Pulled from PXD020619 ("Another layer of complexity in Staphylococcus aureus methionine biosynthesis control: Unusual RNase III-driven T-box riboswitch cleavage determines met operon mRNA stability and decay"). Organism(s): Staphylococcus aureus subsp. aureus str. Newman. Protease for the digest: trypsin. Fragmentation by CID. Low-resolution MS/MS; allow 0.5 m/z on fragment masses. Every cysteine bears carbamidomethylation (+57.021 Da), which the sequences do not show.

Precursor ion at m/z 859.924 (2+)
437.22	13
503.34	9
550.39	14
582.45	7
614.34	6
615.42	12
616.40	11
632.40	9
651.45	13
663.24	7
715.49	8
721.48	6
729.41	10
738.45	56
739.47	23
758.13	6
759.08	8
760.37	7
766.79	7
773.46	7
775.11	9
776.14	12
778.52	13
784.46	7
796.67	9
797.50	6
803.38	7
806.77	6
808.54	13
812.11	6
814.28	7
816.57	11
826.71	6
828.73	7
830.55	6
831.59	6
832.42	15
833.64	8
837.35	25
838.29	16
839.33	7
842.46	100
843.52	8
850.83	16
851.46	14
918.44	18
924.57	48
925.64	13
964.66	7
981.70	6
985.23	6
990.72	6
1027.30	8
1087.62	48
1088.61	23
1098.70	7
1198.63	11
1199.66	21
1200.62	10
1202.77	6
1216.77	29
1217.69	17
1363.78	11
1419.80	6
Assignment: LGANFEYSVSTLHDR[Label:13C(6)15N(4)]
Certainty: 99%
Modified residues: a heavy SILAC label on R15; Matched intensity: 47%; Measured neutral mass: 1717.833 Da; Residues the ladder does not order: A3-N4, S8-V9, D14-R15
What each peak is:
437.22	13 = y3
503.34	9 = b5
550.39	14 = y4
582.45	7 = none
614.34	6 = b6-H2O
615.42	12 = b6-NH3
616.40	11 = none
632.40	9 = b6
651.45	13 = y5
663.24	7 = none
715.49	8 = none
721.48	6 = y6-NH3
729.41	10 = none
738.45	56 = y6
739.47	23 = none
758.13	6 = none
759.08	8 = none
760.37	7 = none
766.79	7 = none
773.46	7 = none
775.11	9 = y13^2
776.14	12 = none
778.52	13 = none
784.46	7 = none
796.67	9 = none
797.50	6 = none
803.38	7 = y14^2
806.77	6 = none
808.54	13 = none
812.11	6 = none
814.28	7 = none
816.57	11 = none
826.71	6 = none
828.73	7 = none
830.55	6 = none
831.59	6 = none
832.42	15 = none
833.64	8 = none
837.35	25 = none
838.29	16 = none
839.33	7 = none
842.46	100 = none
843.52	8 = none
850.83	16 = p-H2O^2
851.46	14 = none
918.44	18 = none
924.57	48 = y8
925.64	13 = y8+i
964.66	7 = b9-NH3
981.70	6 = none
985.23	6 = none
990.72	6 = none
1027.30	8 = none
1087.62	48 = y9
1088.61	23 = y9+i
1098.70	7 = none
1198.63	11 = y10-H2O
1199.66	21 = y10-NH3
1200.62	10 = y10-NH3+i
1202.77	6 = none
1216.77	29 = y10
1217.69	17 = y10+i
1363.78	11 = y11
1419.80	6 = b13